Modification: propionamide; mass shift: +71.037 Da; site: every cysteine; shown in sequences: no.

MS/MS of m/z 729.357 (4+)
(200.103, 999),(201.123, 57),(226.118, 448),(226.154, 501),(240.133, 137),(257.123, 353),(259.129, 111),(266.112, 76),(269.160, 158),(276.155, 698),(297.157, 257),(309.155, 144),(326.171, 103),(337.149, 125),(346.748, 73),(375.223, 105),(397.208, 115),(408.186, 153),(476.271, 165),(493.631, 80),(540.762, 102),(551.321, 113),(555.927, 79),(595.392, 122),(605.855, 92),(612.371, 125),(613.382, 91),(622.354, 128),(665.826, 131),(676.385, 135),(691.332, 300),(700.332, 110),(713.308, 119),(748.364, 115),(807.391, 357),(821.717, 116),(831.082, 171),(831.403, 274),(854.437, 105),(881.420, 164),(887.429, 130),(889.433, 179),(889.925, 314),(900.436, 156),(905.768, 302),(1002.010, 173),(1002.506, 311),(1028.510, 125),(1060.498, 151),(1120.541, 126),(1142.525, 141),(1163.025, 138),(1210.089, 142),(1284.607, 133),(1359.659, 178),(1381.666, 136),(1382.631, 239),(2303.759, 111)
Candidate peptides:
* AQGPAASAEEPKPVEAPAANSDQTVTVKE + a sodium ion in place of a proton (+21.982 Da) (site open) [40%]
Measured neutral mass: 2913.399 Da
Peak assignments: b2 = 200.103 | int(TV) = 201.123 | int(GPA) = 226.118 | int(PK) = 226.154 | int(PAA) = 240.133 | b3 = 257.123 | y2-NH3 = 259.129 | y2 = 276.155 | int(GPAA) = 297.157 | int(PVE) = 326.171 | b4-NH3 = 337.149 | y3 = 375.223 | int(PVEA) = 397.208 | b5-NH3 = 408.186 | y4 = 476.271 | int(PKPVE) = 551.321 | int(PKPVEA) = 622.354 | y6 = 676.385 | y13^2+ = 691.332 | b17-NH3^2+ = 807.391 | y17^2+ = 889.433 | y27^3+ = 905.768 | y19^2+ = 1002.010 | y19^2+ 13C = 1002.506 | b12-NH3 = 1120.541 | y10 = 1142.525 | y23^2+ = 1210.089 | y12 = 1284.607 | y13 = 1381.666

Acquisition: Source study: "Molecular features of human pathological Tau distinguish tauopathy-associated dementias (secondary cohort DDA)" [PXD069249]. The analysed material came from Homo sapiens. The sample: material: brain tissue, Brodmann area 39; extract: sarkosyl-insoluble fraction; clinical group: corticobasal degeneration. Protease: trypsin. Spectra from Q Exactive HF, fragmentation method HCD.